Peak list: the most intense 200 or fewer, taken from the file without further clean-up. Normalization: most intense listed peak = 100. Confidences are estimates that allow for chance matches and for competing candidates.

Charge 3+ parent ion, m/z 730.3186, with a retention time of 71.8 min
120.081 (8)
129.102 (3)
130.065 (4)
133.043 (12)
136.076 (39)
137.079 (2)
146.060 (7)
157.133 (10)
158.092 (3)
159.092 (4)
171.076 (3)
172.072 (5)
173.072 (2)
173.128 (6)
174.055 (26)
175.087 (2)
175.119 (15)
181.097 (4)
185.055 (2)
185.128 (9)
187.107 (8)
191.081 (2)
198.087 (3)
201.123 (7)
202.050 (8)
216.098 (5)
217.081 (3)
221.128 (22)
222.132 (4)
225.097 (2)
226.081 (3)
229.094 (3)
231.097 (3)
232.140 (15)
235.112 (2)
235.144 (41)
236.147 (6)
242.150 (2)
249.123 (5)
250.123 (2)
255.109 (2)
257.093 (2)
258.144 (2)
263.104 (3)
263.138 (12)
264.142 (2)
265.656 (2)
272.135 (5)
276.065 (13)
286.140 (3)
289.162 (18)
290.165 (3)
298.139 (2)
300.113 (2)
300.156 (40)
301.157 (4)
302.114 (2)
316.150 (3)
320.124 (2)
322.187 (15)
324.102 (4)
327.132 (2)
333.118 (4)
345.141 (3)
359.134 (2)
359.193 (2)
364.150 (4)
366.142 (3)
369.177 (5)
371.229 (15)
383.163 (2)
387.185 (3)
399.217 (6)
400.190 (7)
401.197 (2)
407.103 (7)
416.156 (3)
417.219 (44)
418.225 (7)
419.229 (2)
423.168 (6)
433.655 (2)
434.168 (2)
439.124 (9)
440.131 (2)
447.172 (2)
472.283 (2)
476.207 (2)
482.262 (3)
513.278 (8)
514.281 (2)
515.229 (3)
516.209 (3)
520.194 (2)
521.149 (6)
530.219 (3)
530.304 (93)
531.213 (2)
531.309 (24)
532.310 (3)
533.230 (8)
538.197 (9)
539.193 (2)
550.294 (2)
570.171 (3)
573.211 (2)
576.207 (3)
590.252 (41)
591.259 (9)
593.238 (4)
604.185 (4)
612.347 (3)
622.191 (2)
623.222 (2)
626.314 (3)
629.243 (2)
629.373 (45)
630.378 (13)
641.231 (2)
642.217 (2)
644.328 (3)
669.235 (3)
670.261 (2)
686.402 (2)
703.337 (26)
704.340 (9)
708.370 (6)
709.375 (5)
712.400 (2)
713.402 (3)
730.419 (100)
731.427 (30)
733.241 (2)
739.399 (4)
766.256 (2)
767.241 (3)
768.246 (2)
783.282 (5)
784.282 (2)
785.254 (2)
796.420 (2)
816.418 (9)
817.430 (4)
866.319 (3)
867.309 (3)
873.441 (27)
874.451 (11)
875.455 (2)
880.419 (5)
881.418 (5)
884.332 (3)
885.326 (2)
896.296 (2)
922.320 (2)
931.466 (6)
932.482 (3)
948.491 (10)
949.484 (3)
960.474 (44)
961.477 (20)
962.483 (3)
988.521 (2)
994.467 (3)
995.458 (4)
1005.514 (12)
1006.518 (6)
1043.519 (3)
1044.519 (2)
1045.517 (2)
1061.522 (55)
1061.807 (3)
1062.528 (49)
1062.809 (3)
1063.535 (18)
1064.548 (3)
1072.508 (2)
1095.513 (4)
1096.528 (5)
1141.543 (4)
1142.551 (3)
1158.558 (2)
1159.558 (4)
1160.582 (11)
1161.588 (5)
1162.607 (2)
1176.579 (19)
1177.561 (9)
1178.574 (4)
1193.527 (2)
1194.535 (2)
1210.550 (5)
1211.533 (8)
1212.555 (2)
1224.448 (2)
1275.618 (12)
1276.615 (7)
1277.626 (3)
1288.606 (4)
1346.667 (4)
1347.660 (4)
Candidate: VYC[Carbamidomethyl]DMNTENGGW[Dioxidation]TVIQNR
Probability correct: 0.90
Modifications: carbamidomethylation on C3 and dioxidation on W12 | Molecular formula: C90H137N27O33S2 | Bond coverage: 14 of 17 | Source protein: Fibrinogen beta chain (FGB, P02675) | Protein positions: 268-285 | Order taken from the database: V1-Y2, N9-G10, W12-T13
Interpreted peaks: 133.043 immonium C(cam), 136.076 immonium Y, 137.079 immonium Y iso1, 158.092 y1-NH3, 159.092 immonium W, 175.119 y1, 229.094 internal-NGG, 235.144 a2, 236.147 a2 iso1, 263.138 b2, 264.142 b2 iso1, 265.656 y4(2+), 272.135 y2-NH3, 289.162 y2, 290.165 y2 iso1, 327.132 internal-NTE-H2O, 333.118 internal-GGW[Dioxidation], 345.141 internal-NTE, 400.190 y3-NH3, 401.197 y3-NH3 iso1, 407.103 internal-C[Carbamidomethyl]DM, 417.219 y3, 418.225 y3 iso1, 419.229 y3 iso2, 423.168 b3, 434.168 internal-GGW[Dioxidation]T, 439.124 internal-YC[Carbamidomethyl]D, 440.131 internal-YC[Carbamidomethyl]D iso1, 513.278 y4-NH3, 514.281 y4-NH3 iso1, 520.194 b4-H2O, 521.149 internal-C[Carbamidomethyl]DMN, 530.304 y4, 531.309 y4 iso1, 532.310 y4 iso2, 538.197 b4, 570.171 internal-YC[Carbamidomethyl]DM, 612.347 y5-NH3, 629.373 y5, 630.378 y5 iso1, 669.235 b5, 712.400 y6-H2O, 713.402 y6-NH3, 766.256 b6-NH3, 783.282 b6, 784.282 b6 iso1, 866.319 b7-H2O, 867.309 b7-NH3, 884.332 b7, 931.466 y7-NH3, 948.491 y7, 1005.514 y8, 1006.518 y8 iso1, 1158.558 y10-H2O, 1159.558 y10-NH3, 1176.579 y10, 1288.606 y11-NH3

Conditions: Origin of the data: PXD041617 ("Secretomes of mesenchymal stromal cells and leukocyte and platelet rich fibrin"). Sample organism: Homo sapiens. Conditioned media (48 h supplement-free culture or L-PRF), 3 kDa ultrafiltration, BCA assay, 10 µg protein trypsin digested; 0.5 µg peptides on Ultimate 3000 nano-LC with Orbitrap Exploris 480, label-free quantitation. Sample details: material: L-PRF conditioned medium; extract: conditioned medium, 3 kDa ultrafiltration. Proteins were digested with trypsin. The fragments were produced by HCD.